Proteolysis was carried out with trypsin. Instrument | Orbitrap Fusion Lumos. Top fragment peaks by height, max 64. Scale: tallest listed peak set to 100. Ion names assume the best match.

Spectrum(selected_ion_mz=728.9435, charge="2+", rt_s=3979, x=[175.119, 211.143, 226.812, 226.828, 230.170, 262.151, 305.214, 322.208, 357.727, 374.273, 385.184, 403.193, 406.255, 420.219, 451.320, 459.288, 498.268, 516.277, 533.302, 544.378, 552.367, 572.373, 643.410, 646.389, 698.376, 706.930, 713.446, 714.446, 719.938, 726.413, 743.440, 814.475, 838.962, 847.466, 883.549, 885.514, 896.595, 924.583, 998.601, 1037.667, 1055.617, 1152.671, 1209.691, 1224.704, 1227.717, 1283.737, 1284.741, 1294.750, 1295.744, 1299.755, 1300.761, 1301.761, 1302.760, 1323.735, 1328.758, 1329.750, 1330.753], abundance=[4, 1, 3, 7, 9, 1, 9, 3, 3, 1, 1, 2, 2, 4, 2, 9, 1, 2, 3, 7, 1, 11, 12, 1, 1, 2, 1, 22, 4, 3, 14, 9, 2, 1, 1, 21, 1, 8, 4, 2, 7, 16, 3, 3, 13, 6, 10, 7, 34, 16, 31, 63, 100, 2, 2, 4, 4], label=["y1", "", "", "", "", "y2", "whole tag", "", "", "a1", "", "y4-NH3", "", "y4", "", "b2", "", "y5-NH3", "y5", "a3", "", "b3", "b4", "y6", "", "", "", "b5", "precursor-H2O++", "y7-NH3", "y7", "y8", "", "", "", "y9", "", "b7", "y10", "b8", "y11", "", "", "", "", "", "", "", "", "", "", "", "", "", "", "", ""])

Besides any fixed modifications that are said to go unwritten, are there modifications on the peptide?
Yes (a TMTpro tag on the N-terminus).

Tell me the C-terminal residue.
It is arginine (R).

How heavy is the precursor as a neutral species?
1455.872 Da, where the mass equals 2 times (m/z − 1.00728).

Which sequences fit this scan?
(tmtpro)-PGIAAPIIGTSR [99%]

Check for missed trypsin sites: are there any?
Zero.